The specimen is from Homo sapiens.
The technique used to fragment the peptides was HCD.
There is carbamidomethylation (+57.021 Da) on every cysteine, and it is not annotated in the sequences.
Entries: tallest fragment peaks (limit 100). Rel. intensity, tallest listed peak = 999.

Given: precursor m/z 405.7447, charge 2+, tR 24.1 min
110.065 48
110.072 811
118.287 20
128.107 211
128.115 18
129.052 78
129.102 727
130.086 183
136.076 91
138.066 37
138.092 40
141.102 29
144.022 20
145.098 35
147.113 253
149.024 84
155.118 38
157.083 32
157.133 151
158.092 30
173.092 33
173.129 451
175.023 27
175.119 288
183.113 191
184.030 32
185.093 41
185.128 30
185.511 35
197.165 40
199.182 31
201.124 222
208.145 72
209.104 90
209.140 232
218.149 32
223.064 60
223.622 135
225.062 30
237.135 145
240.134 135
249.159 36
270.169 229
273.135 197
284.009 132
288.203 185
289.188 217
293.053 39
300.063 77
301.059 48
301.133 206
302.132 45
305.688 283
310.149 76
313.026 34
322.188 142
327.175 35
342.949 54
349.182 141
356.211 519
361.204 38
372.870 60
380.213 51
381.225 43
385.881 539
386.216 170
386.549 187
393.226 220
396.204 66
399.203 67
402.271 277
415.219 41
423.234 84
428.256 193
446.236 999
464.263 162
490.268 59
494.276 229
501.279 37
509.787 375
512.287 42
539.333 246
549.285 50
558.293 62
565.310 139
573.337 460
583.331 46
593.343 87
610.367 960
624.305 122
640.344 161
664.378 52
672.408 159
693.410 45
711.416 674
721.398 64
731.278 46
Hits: {"VTAHLAAK": "very high"}
Modified residues: none | Error: -1.3 ppm | Share of listed intensity explained: 46% | Cleavages seen: 7 of 7 | Source protein: UDP-glucose:glycoprotein glucosyltransferase 2 (UGGT2, Q9NYU1) | Protein positions: 35-42 | Taxon: Homo sapiens
Fragment assignments: 147.113 is y1, 218.149 is y2, 289.188 is y3, 402.271 is y4, 539.333 is y5, 270.169 is y5^2, 610.367 is y6, 305.688 is y6^2, 711.416 is y7, 356.211 is y7^2, 201.124 is b2, 593.343 is b6, 664.378 is b7, 129.102 is y1-18, 130.086 is y1-17, 693.410 is y7-18, 183.113 is b2-18, 173.129 is a2, 310.149 is int(TAH), 322.188 is int(AHL), 393.226 is int(AHLA), 423.234 is int(TAHL), 110.072 is immonium H